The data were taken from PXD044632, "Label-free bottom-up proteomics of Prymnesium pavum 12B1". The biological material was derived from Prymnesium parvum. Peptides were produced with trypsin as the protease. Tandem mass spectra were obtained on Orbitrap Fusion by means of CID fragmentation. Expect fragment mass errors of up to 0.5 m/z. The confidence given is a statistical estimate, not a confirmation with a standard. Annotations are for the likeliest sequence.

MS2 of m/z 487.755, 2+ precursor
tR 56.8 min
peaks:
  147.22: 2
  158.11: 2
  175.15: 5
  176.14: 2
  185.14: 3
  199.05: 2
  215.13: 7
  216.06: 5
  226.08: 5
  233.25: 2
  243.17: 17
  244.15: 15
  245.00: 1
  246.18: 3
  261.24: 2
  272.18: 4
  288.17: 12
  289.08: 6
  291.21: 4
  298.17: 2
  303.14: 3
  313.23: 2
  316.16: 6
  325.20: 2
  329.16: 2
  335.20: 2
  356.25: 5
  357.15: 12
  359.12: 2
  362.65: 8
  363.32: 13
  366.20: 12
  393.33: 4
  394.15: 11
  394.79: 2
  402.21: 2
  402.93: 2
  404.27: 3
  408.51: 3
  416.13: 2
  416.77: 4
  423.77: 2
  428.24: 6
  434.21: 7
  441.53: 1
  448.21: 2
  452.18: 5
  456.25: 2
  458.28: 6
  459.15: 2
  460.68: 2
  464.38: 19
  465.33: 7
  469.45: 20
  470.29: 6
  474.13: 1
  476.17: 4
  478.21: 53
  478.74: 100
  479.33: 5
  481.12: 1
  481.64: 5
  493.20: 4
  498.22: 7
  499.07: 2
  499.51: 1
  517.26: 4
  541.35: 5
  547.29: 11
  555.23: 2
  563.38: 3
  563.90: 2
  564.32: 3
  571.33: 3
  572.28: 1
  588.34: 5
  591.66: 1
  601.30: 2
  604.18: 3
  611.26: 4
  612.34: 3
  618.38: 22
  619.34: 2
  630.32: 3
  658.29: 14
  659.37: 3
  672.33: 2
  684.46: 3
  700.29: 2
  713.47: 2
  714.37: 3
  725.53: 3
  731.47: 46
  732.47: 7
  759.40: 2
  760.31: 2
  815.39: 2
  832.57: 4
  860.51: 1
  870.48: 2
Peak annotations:
175.15	y1 +R
303.14	y2 +Q
434.21	y3 +M
547.29	y4 +L
618.38	y5 +A
731.47	y6 +L
366.20	y6++
244.15	b2 +NE
357.15	b3 +L
428.24	b4 +A
541.35	b5 +L
672.33	b6 +M
601.30	y5-NH3
226.08	b2-H2O
478.74	parent-H2O++
619.34	y5 13C
732.47	y6 13C
ID: NELALMQR
Certainty: 99%
Modifications: none | Molecular formula: C40H71N13O13S | Intensity explained: 40% | Bond coverage: 6 of 7 | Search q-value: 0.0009